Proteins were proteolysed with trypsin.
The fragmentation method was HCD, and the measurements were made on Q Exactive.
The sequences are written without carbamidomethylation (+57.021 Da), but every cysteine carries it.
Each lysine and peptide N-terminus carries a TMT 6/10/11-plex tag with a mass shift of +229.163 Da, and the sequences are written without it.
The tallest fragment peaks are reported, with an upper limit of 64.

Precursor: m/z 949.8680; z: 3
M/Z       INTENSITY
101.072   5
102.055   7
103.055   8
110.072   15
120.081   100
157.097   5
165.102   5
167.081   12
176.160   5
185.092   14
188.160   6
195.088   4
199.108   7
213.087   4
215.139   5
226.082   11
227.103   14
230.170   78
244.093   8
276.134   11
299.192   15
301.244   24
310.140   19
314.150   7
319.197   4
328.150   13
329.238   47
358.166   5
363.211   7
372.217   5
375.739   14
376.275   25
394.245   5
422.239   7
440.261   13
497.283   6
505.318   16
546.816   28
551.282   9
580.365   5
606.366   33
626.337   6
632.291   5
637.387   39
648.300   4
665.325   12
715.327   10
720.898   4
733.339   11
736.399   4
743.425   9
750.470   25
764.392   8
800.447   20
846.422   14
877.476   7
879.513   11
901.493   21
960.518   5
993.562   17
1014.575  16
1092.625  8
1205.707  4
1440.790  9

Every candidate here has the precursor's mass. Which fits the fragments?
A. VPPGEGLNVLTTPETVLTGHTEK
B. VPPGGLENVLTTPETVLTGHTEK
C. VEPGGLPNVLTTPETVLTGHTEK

Choice B, VPPGGLENVLTTPETVLTGHTEK.

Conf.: 0.99
Matched peaks:
imm. E	102.055
imm. H	110.072
tag ion	230.170
a1	301.244
TPE-H2O internal	310.140
TPE internal	328.150
b1	329.238
y4-H2O(2+)	363.211
y4(2+)	372.217
y1	376.275
PPGGL internal	422.239
y2	505.318
PPGGLE internal	551.282
b4	580.365
y3	606.366
b5	637.387
y11(2+)	720.898
y4	743.425
b6	750.470
y5	800.447
b7	879.513
y6	901.493
b8	993.562
y7	1014.575
b9	1092.625
b10	1205.707
y11	1440.790